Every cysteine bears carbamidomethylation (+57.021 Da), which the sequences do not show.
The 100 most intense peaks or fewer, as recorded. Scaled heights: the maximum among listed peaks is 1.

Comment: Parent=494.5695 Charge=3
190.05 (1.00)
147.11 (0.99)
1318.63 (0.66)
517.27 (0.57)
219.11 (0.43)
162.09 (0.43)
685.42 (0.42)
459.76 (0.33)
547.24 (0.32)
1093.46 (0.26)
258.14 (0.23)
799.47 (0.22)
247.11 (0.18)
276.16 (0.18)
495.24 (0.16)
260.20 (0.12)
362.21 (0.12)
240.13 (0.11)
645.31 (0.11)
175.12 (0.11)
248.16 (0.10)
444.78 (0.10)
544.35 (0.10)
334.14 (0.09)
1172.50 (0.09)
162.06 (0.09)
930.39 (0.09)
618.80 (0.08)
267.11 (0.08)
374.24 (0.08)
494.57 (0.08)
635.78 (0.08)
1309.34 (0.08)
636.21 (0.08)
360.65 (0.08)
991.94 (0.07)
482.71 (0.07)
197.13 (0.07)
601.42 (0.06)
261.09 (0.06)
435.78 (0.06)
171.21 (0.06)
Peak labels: 147.11 [y1 +K]; 276.16 [y2 +E]; 459.76 [y7^2+]; 517.27 [y8^2+ +D]; 247.11 [b2 +[+26.0157]-YG]; 334.14 [b3 +S]; 360.65 [b6^2+ +DDR]; 482.71 [b8^2+ +LM]; 1093.46 [b9 +E]; 547.24 [b9^2+]; 258.14 [y2-H2O]; 162.09 [a1]; 219.11 [a2]; 494.57 [precursor^3+]; 261.09 [int ME]
Best candidate: [+26.0157]-YGSDDRLMELEK
Match confidence: good
Could also be: none in contention
Mods: an acetaldehyde adduct on the N-terminus
Monoisotopic mass: 1480.6868 Da
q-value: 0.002
Source protein: C3H1-type domain-containing protein (CELE_Y53G8AR.9, Q9N3F7)
Position in protein: 240-251
Order not fixed by the main ion series: Y1-G2, L7-M8

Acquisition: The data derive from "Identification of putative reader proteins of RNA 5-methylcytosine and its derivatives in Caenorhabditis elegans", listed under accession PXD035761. Organism: Caenorhabditis elegans. Experimental condition: material: whole worm lysate, RNA bait pulldown; time: gravid adult; medium: NGM plates with E. coli HB101. Peptides were generated by digestion with trypsin. Analysis was carried out on Q Exactive. Peaks come from MaxQuant's processed lists, in which most multiply charged fragments are given as 1+.